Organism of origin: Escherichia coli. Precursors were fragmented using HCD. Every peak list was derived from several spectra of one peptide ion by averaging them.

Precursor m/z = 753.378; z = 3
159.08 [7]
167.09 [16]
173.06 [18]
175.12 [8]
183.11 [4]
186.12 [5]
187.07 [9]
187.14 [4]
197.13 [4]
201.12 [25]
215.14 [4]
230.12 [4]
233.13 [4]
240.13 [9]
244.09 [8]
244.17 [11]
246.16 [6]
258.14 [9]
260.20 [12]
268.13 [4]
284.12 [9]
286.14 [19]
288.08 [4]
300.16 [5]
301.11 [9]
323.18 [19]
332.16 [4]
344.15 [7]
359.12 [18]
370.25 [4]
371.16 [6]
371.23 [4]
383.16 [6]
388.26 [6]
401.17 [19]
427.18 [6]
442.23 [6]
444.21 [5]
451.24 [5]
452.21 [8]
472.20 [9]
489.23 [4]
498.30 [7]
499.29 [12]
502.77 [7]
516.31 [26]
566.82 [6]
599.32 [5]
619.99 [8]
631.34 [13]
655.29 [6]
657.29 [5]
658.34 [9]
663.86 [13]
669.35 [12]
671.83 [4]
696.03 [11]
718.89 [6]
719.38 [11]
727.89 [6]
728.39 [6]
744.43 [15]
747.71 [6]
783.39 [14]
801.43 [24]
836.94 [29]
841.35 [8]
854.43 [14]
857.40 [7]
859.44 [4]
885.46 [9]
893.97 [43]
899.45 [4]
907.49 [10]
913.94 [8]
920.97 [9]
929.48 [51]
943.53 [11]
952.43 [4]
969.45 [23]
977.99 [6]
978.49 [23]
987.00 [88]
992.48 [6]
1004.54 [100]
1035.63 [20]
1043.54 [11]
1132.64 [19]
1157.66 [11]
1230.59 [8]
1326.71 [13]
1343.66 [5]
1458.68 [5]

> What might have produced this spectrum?
GDIDANAFQH[+57.0215]KPYLDQQLK (99%)

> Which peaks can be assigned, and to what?
1004.54 = y8, 987.00 = y16++, 929.48 = y15++, 893.97 = y14++, 836.94 = y13++, 516.31 = y4, 801.43 = y12++, 978.49 = y16-NH3++, 401.17 = b4, 1132.64 = y9, 323.18 = H[+57.0215]K internal, 286.14 = b3, 173.06 = b2, 744.43 = y6, 663.86 = y10++, 1326.71 = y10, 631.34 = y5, 499.29 = y4-NH3, 260.20 = y2, 719.38 = y11-NH3++, 1043.54 = y17++, 696.03 = y17+++, 907.49 = y7, 187.07 = DA internal, 920.97 = y15-NH3++, 885.46 = y14-NH3++, 658.34 = y16+++, 472.20 = b5, 258.14 = a3, 301.11 = DAN internal, 244.09 = DQ internal, 502.77 = y8++, 498.30 = y4-H2O, 159.08 = DA-CO internal, 344.15 = DID internal, 977.99 = y16-H2O++, 728.39 = y11++ M+1, 747.71 = p-NH3+++, 727.89 = y11++, 388.26 = y3, 718.89 = y11-H2O++, 566.82 = y9++, 383.16 = b4-H2O, 300.16 = IDA internal, 444.21 = a5, 451.24 = QH[+57.0215]K internal, 657.29 = b7, 268.13 = b3-H2O, 371.23 = y3-NH3, 489.23 = PYLD internal, 370.25 = y3-H2O